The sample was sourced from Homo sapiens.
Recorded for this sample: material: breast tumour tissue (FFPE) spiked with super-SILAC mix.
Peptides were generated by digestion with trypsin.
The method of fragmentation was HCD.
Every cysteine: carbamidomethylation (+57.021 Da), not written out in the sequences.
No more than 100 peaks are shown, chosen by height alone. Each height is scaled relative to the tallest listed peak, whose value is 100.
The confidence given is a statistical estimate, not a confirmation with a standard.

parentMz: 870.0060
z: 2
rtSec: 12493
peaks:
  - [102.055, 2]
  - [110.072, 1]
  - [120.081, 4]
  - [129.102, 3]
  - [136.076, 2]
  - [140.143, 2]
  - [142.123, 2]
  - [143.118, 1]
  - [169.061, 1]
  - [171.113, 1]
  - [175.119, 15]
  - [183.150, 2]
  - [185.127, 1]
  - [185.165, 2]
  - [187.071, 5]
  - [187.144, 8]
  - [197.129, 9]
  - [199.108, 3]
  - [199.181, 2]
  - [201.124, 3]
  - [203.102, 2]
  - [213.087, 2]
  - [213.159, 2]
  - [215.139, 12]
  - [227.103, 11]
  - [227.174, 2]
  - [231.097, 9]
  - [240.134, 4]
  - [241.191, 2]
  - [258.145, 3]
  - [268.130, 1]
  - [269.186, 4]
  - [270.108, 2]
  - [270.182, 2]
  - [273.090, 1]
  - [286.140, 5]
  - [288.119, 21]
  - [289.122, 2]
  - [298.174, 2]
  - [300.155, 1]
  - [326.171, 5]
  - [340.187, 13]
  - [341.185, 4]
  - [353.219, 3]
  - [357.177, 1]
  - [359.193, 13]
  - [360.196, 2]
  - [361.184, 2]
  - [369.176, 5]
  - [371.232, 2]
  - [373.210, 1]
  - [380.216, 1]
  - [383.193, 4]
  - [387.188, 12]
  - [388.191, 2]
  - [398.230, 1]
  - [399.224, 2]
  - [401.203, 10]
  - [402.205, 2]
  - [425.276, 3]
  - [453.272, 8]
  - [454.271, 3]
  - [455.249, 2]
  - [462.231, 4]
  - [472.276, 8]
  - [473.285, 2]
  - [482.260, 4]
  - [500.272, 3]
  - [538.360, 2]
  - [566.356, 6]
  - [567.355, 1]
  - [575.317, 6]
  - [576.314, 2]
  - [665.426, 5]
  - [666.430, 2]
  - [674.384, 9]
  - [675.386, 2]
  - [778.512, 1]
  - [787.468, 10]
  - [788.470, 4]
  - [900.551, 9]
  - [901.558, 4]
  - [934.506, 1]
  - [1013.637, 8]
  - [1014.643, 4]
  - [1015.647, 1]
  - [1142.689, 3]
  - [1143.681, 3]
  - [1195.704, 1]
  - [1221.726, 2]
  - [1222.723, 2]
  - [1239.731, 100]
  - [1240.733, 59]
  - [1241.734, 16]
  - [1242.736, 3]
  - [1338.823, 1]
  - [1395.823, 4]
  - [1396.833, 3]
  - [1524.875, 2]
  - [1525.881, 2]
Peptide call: ITEGVPQ(+0.98)LLIVLTADR
Certainty: almost certain
Other candidates: n/a
Matched intensity: 83%
Bonds covered: 13 of 15
Precursor neutral mass: 1737.997 Da
Peak assignments: 102.055 (imm. E) | 169.061 (int(EG-H2O)) | 175.119 (y1) | 185.165 (int(IV-CO)) | 187.071 (int(EG)) | 187.144 (a2) | 197.129 (b2-H2O) | 199.108 (int(PQ(+0.98)-CO)) | 199.181 (int(LL-CO)) | 203.102 (int(TE-CO)) | 213.087 (int(TE-H2O)) | 213.159 (int(IV)) | 215.139 (b2) | 227.103 (int(PQ(+0.98))) | 227.174 (int(LL)) | 231.097 (int(TE)) | 268.130 (int(EGV-H2O)) | 270.108 (int(TEG-H2O)) | 286.140 (int(EGV)) | 288.119 (int(TEG)) | 289.122 (int(TEG) iso1) | 326.171 (b3-H2O) | 340.187 (int(PQ(+0.98)L)) | 361.184 (y3) | 373.210 (a4) | 383.193 (b4-H2O) | 387.188 (int(TEGV)) | 388.191 (int(TEGV) iso1) | 401.203 (b4) | 402.205 (b4 iso1) | 453.272 (int(PQ(+0.98)LL)) | 462.231 (y4) | 472.276 (a5) | 482.260 (b5-H2O) | 500.272 (b5) | 566.356 (int(PQ(+0.98)LLI)) | 567.355 (int(PQ(+0.98)LLI) iso1) | 575.317 (y5) | 665.426 (int(PQ(+0.98)LLIV)) | 666.430 (int(PQ(+0.98)LLIV) iso1) | 674.384 (y6) | 675.386 (y6 iso1) | 787.468 (y7) | 788.470 (y7 iso1) | 900.551 (y8) | 901.558 (y8 iso1) | 1013.637 (y9) | 1014.643 (y9 iso1) | 1015.647 (y9 iso2) | 1142.689 (y10) | 1221.726 (y11-H2O) | 1222.723 (y11-H2O iso1) | 1239.731 (y11) | 1240.733 (y11 iso1) | 1241.734 (y11 iso2) | 1242.736 (y11 iso3) | 1395.823 (y13) | 1396.833 (y13 iso1) | 1524.875 (y14) | 1525.881 (y14 iso1)